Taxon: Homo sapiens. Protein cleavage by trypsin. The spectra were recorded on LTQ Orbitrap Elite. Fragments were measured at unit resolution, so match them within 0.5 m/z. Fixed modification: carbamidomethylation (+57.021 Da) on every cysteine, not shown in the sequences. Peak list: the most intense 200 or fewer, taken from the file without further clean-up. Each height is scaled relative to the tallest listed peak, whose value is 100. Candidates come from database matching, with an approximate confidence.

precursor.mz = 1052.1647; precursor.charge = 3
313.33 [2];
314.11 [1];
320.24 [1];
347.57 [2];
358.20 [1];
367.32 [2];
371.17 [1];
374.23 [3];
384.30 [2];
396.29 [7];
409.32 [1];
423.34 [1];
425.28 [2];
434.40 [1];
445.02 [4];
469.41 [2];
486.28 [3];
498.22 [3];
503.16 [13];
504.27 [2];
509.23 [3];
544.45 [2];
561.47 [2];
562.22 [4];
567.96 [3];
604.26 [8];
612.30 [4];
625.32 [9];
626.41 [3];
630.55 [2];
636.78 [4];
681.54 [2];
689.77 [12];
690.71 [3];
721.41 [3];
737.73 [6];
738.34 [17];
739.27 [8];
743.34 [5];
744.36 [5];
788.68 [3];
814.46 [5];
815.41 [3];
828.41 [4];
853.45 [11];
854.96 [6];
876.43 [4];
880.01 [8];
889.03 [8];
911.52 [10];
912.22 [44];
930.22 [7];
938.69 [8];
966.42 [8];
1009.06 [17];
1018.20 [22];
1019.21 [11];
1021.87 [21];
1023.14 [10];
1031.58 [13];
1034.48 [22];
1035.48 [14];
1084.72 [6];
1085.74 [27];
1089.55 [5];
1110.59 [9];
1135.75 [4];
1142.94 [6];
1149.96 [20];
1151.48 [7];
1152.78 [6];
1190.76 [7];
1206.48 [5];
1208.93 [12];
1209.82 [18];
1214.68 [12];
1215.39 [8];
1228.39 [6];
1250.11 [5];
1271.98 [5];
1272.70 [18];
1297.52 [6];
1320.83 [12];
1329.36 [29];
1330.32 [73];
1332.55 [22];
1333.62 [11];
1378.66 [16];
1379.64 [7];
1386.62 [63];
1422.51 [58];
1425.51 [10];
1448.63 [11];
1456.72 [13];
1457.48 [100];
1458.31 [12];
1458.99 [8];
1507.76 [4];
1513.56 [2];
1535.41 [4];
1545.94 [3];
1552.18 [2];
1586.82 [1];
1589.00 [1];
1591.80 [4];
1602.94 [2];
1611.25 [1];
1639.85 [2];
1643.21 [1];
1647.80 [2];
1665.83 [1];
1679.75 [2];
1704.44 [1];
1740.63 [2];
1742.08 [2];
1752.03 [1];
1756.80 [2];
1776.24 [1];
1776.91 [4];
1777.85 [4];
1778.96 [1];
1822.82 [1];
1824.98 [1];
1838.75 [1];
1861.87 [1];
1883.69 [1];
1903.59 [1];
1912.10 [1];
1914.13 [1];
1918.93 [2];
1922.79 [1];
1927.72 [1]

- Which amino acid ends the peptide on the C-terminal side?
  Arginine, R.

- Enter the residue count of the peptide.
  32 residues in total.

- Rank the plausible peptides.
  LQAALDDEEAGGR[+6.0201]PAM[+15.9949]EPGNGSLDLGGDSAGR[+6.0201]
Probability correct: 0.99

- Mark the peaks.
  b4 384.30
y4 396.29
b6 612.30
y7 625.32
y7 M+1 626.41
y15 2+ 689.77
y8-NH3 721.41
y8 738.34
y8 M+1 739.27
y9 853.45
b17-H2O 2+ 880.01
b17 2+ 889.03
y19 2+ 912.22
y10 966.42
y21 2+ 1021.87
b20 2+ 1023.14
y23 2+ 1085.74
y12 1110.59
y24 2+ 1149.96
b23 2+ 1151.48
b24 2+ 1208.93
y25 2+ 1214.68
y26 2+ 1271.98
y27-H2O 2+ 1320.83
y27 2+ 1329.36
b13 1332.55
b13 M+1 1333.62
y15 1378.66
y15 M+1 1379.64
y28 2+ 1386.62
y30-NH3 2+ or y30-H2O 2+ 1448.63
y30 2+ 1457.48
b30 2+ 1458.99
y16 1507.76
b16 1647.80
b17 1776.91
b17 M+1 1777.85
y19 1822.82

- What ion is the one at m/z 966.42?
  The peak at m/z 966.42 is the ion y10, which here means the last 10 residues (LDLGGDSAGR), charge 1+.

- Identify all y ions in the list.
  y4, y7, y8, y9, y10, y12, y15, y16, y19, y21, y23, y24, y25, y26, y27, y28 and y30.

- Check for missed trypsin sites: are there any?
  Zero.

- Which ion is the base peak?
  The signal at m/z 1457.48 corresponds to y30 2+, namely the last 30 residues (AALDDEEAGGRPAMEPGNGSLDLGGDSAGR), charge 2+.